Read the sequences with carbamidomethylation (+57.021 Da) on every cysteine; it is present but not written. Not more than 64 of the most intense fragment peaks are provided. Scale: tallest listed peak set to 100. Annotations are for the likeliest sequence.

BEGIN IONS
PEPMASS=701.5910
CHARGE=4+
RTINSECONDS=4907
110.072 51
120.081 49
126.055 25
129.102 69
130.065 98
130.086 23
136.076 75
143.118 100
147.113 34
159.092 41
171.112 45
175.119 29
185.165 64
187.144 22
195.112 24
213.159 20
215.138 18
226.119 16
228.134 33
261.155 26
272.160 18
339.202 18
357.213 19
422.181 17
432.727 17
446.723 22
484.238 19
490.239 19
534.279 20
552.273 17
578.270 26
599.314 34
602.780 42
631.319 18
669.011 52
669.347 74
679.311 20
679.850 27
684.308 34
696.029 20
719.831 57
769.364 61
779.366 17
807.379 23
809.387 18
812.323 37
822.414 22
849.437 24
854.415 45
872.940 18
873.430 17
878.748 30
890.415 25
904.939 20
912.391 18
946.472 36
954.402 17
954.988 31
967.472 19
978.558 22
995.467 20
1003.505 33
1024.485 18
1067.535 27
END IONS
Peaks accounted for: 175.119 y1, 422.181 y3, 578.270 y5, 679.311 y6, 807.379 y7, 954.402 y8, 602.780 y10(2+), 684.308 y11(2+), 719.831 y12(2+), 769.364 y13(2+), 854.415 y15(2+), 904.939 y16(2+), 171.112 b2, 228.134 b3, 809.387 b9, 995.467 b10, 890.415 y8-64, 822.414 y15-64(2+), 872.940 y16-64(2+), 143.118 a2, 967.472 a10, 272.160 TGL internal, 110.072 imm. H, 136.076 imm. Y, 159.092 imm. W
Putative IDs:
  GLGASHQTGWTGLVAYHIM(+15.99)QTGVSCR, probability 99%
Modifications: oxidation on M19
Molecular formula: C120H187N37O37S2
Monoisotopic mass: 2802.3330 Da
Error: +0.7 ppm
Intensity explained: 43%
Bonds covered: 15 of 25
Protein match: Glycoside hydrolase family 63 protein (A0A0F7SUM5)
Location: 1085-1110
Species: Phaffia rhodozyma
Measured neutral mass: 2802.335 Da
Order not shown by the fragments: G1-L2, A4-G9, G12-L13, H17-I18, G22-V23, S24-C25

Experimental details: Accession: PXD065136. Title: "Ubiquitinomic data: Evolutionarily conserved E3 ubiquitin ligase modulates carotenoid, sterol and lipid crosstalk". Sampled organism(s): Phaffia rhodozyma. Sample conditions: strain: CBS 6938; material: cells; time: 12 h culture; extract: K-ε-GG ubiquitin remnant peptide enrichment. The digesting enzyme was trypsin. The spectra come from Q Exactive HF-X, and fragmentation was by HCD.